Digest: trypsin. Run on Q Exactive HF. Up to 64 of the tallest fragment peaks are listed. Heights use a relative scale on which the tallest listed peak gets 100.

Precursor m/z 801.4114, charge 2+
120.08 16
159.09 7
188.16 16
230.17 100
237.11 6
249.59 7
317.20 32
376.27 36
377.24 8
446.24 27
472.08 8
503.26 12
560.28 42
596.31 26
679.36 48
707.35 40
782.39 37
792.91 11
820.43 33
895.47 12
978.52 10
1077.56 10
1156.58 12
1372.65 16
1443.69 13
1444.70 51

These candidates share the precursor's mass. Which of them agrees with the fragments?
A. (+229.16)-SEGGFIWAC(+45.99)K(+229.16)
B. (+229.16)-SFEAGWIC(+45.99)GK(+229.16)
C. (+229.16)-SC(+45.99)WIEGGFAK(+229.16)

A ((+229.16)-SEGGFIWAC(+45.99)K(+229.16)).

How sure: firm
Peak assignments: y1 +K(+229.16) at 376.27, y3 +AC(+45.99) at 596.31, y4 +W at 782.39, y5 +I at 895.47, y8 +GGF at 1156.58, b1 +(+229.16)-S at 317.20, b2 +E at 446.24, b3 +G at 503.26, b4 +G at 560.28, b5 +F at 707.35, b6 +I at 820.43, b8 +WA at 1077.56, a5 at 679.36, F immonium at 120.08, W immonium at 159.09, tag ion at 230.17